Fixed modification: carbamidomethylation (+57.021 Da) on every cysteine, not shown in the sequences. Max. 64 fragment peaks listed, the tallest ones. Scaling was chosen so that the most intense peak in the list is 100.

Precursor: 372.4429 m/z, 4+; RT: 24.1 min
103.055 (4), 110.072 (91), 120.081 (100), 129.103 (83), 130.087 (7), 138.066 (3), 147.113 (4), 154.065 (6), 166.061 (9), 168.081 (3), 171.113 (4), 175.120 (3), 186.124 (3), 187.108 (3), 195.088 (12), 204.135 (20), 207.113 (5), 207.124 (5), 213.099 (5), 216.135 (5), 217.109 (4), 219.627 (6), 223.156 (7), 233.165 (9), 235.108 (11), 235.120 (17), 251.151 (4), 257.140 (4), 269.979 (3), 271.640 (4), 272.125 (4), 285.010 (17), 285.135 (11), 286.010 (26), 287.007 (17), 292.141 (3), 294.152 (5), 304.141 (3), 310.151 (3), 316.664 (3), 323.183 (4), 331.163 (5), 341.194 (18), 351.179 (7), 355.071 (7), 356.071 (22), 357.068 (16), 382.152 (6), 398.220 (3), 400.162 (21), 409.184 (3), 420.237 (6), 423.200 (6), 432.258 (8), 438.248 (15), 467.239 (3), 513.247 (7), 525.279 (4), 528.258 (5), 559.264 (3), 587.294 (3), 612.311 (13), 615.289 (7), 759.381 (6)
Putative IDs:
- SKDFHLFSSPHGK: 99%
PTMs: none; Monoisotopic mass: 1485.7365 Da; Precursor error: +4.0 ppm; Explained intensity: 72%; Bond coverage: 11 of 12; Neutral mass: 1485.742 Da
Marked peaks: 120.081 imm. F, 110.072 imm. H, 129.103 y1-H2O, 400.162 internal-DFH, 204.135 y2, 341.194 y3, 235.120 internal-PH, 438.248 y4, 612.311 y6, 195.088 internal-HG, 235.108 internal-FS, 285.135 internal-FH, 130.087 y1-NH3, 513.247 internal-DFHL, 615.289 b5, 223.156 internal-HL-CO, 759.381 y7, 420.237 y4-H2O, 219.627 y4^2, 207.113 internal-FS-CO, 207.124 internal-PH-CO, 528.258 internal-KDFH, 331.163 b3, 216.135 b2, 251.151 internal-HL, 147.113 y1, 257.140 internal-FH-CO, 525.279 y5, 323.183 y3-H2O, 272.125 internal-SSP, 398.220 internal-FHL, 186.124 y2-H2O, 187.108 y2-NH3, 587.294 a5, 409.184 internal-SSPH, 467.239 y12^3, 292.141 internal-PHG

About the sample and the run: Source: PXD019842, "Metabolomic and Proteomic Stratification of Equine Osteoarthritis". This one is from Equus caballus. Sample details: material: synovial fluid; extract: native (no depletion). Enzymatic digestion was performed using trypsin. Data acquired on Q Exactive.